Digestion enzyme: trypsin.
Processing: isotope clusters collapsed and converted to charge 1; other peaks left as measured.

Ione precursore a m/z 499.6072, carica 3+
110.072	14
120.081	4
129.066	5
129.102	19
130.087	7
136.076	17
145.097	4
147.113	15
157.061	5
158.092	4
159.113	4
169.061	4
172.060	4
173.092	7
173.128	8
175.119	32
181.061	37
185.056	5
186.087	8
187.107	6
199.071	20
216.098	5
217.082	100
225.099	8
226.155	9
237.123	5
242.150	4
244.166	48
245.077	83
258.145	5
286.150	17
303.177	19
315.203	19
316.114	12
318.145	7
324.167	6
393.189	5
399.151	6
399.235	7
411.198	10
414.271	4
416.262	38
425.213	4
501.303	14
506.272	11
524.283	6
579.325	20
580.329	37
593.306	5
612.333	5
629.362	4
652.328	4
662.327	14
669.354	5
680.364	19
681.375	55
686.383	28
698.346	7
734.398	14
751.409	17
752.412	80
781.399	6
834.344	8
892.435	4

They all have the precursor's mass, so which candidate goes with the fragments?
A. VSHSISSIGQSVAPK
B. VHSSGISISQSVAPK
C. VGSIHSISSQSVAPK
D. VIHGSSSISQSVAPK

Which one? A, VSHSISSIGQSVAPK.

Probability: 99%
Peak annotations:
110.072	immonium H
129.102	y1-H2O
130.087	y1-NH3
147.113	y1
159.113	a2
187.107	b2
226.155	y2-H2O
242.150	y5-H2O^2+
244.166	y2
258.145	SIG internal
315.203	y3
324.167	b3
393.189	b4-H2O
411.198	b4
414.271	y4
425.213	SHSI internal
501.303	y5
506.272	b5-H2O
524.283	b5
593.306	b6-H2O
612.333	y6-NH3
629.362	y6
669.354	y7-NH3
686.383	y7
698.346	b7